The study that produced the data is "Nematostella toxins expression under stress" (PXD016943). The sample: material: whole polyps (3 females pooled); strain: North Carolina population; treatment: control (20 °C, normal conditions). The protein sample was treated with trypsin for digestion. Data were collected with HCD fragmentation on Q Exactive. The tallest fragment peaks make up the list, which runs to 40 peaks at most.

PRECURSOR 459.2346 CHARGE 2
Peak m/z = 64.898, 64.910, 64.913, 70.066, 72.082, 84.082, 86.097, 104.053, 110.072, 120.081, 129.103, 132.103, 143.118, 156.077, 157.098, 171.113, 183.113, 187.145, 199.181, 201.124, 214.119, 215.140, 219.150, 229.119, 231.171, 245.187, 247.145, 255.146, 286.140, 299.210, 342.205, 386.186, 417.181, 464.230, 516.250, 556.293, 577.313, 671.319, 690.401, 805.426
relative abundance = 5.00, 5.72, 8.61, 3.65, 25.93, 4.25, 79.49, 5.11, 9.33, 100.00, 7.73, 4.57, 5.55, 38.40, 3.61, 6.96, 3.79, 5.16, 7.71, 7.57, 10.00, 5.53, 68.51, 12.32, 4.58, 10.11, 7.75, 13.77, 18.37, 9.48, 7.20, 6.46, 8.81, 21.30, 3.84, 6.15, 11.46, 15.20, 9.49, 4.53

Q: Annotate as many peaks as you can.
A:
* 156.08 = y1
* 255.15 = y2
* 386.19 = y3
* 556.29 = y5
* 671.32 = y6
* 247.15 = b2
* 219.15 = a2
* 143.12 = int(GL-CO)
* 171.11 = int(GL)
* 286.14 = int(DGL)
* 417.18 = int(DGLM)
* 72.08 = imm. V
* 86.10 = imm. L/I
* 104.05 = imm. M
* 110.07 = imm. H
* 120.08 = imm. F

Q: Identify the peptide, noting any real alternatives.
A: FVDGLMVH
How sure: 98%

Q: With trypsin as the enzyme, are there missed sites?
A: Zero.